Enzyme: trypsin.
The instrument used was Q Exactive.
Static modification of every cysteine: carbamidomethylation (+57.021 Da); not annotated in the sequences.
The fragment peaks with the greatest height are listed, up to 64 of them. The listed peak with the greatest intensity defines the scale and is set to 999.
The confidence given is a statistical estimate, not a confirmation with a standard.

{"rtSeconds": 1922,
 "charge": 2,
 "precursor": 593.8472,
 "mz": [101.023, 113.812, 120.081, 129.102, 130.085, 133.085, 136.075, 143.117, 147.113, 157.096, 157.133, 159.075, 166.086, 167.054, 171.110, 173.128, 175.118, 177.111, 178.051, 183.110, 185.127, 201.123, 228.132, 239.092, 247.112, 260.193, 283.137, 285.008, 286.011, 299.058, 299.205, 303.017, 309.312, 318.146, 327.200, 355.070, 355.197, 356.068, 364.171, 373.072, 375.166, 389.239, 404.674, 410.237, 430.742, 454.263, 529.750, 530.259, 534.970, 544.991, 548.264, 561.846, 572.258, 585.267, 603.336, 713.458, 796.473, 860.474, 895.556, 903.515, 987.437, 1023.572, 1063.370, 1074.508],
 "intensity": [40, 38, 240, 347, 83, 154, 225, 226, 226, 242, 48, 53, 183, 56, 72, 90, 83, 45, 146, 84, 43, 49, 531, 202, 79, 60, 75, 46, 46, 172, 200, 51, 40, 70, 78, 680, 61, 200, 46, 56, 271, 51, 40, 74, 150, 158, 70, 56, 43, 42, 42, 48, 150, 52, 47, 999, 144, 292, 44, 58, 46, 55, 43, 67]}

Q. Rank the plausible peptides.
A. VGAVM[Oxidation]PSGLVIK, very strong, 99%

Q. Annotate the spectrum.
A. {"713.46": "y7", "228.13": "b3", "129.10": "a2", "860.47": "y8", "375.17": "GAVM[Oxidation] internal", "157.10": "b2", "147.11": "y1", "299.21": "a4", "454.26": "PSGLV internal", "430.74": "y8^2", "130.09": "y1-NH3", "327.20": "b4", "410.24": "b5-CH4SO", "318.15": "AVM[Oxidation] internal", "355.20": "PSGL internal", "260.19": "y2", "561.85": "prec-CH4SO^2", "895.56": "y9-CH4SO"}